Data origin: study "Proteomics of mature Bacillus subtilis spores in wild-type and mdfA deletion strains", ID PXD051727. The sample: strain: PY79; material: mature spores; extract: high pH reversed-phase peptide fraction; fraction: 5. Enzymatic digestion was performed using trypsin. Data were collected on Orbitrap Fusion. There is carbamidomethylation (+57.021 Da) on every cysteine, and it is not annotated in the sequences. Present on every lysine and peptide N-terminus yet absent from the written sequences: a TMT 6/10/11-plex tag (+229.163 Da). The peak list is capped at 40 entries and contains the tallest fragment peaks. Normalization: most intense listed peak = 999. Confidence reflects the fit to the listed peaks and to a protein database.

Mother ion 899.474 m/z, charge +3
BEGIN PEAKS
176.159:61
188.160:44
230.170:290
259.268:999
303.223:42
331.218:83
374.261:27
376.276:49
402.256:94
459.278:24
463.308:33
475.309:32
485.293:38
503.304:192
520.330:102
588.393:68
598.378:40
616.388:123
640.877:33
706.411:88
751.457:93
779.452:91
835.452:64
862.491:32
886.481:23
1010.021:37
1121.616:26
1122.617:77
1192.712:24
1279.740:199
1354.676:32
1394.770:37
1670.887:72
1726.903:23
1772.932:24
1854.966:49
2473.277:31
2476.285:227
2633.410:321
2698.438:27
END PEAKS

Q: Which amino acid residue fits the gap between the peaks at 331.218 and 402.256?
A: Observed difference: 71.038. Matching residue: alanine (A). Residue mass: 71.037.

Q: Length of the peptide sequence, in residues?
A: 17 amino acid residues.

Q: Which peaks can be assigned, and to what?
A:
* 376.28 = y1 +K
* 463.31 = y2 +S
* 520.33 = y3 +G
* 706.41 = y4 +W
* 835.45 = y5 +E
* 1192.71 = y6 +K
* 1279.74 = y7 +S
* 331.22 = b1 +T
* 402.26 = b2 +A
* 503.30 = b3 +T
* 616.39 = b4 +I
* 779.45 = b5 +Y
* 485.29 = b3-H2O
* 598.38 = b4-H2O
* 862.49 = b6-CH4SO
* 303.22 = a1
* 374.26 = a2
* 475.31 = a3
* 588.39 = a4
* 751.46 = a5
* 230.17 = intact tag

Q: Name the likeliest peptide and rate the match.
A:
1) TATIYM[+15.9949]TFENSKEWGSK (0.90)

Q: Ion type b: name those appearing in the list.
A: b1, b2, b3, b4 and b5.

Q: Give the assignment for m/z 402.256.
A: The ion b2 gives the peak at m/z 402.256; it corresponds to the first 2 residues (TA), charge 1+.